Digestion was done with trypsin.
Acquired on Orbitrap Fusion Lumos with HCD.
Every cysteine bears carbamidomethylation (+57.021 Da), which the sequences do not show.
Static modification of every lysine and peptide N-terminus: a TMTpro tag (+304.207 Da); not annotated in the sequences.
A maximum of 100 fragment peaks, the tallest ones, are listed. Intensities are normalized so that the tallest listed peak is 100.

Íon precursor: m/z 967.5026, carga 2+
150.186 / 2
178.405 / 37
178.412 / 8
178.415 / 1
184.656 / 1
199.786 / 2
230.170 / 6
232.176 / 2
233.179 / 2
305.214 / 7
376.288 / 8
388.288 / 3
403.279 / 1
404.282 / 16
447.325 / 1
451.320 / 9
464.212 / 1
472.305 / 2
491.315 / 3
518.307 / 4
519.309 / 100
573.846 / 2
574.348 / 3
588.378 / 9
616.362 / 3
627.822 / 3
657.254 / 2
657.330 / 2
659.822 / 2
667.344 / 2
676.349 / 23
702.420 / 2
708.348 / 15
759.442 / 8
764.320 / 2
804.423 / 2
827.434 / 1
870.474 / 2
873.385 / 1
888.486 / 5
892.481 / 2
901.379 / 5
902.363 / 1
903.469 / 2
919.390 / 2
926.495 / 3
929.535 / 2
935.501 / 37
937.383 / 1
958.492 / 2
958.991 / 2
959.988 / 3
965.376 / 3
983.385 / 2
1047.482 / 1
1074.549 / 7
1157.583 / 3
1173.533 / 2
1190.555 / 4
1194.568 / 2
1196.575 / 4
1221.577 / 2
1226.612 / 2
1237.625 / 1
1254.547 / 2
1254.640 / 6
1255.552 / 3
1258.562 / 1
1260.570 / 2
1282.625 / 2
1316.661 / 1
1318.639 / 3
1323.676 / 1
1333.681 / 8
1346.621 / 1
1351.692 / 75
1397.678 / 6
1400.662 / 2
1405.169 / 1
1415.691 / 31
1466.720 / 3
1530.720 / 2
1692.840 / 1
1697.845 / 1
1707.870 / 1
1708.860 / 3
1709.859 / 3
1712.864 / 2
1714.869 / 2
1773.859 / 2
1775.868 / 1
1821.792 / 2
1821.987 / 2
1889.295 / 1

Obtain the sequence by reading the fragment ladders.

Precursor at m/z 967.5026 and 2+, hence neutral mass 1932.991 Da.

Stepping through the y ions from the C-terminus, beginning from water plus a proton (19.018):
y1 451.320: +432.302 = K(+304.21)
y2 588.378: +137.058 = H
y3 702.420: +114.042 = N
y4 759.442: +57.022 = G
y5 888.486: +129.044 = E
y ion 1074.549: +186.063 = a mass that would fit W, or A + D, or E + G
y ion 1221.577: +147.028 = M(+15.99)
y ion 1318.639: +97.062 = P
y ion 1415.691: +97.052 = P
y ion 1530.720: +115.029 = D
From the last y ion up to MH+: 403.28 = V with the terminal +304.21

The b ladder begins at 1.007 (a proton) and is read from the N-terminus:
b1 404.282: +403.275 = V with the terminal +304.21
b2 519.309: +115.027 = D
b3 616.362: +97.053 = P
b ion 1346.621: +730.259 = residues not identified by this step
From the last b ion to the whole peptide (MH+, less water): 569.37 = a mass that would fit H + K(+304.21)

Combined: VDPPM(+15.99)[186.063 Da]EGNHK. These steps give only the mass of each gap.

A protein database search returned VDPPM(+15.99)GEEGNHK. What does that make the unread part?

GE weighs 186.064, for the gap of 186.063.
Peptide mass: 1932.986 Da (calculated).

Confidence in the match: almost certain
What each peak is:
451.320	y1
588.378	y2
702.420	y3
759.442	y4
888.486	y5
1074.549	y7
1221.577	y8
1318.639	y9
659.822	y9^2+
1415.691	y10
708.348	y10^2+
1530.720	y11
404.282	b1
519.309	b2
616.362	b3
1346.621	b10
870.474	y5-H2O
1157.583	y8-CH4SO
1254.640	y9-CH4SO
627.822	y9-CH4SO^2+
1351.692	y10-CH4SO
1397.678	y10-H2O
676.349	y10-CH4SO^2+
1466.720	y11-CH4SO
1282.625	b10-CH4SO
376.288	a1
491.315	a2
935.501	precursor-CH4SO^2+
958.492	precursor-H2O^2+
958.991	precursor-NH3^2+
657.254	int. PPM(+15.99)GEE
305.214	whole tag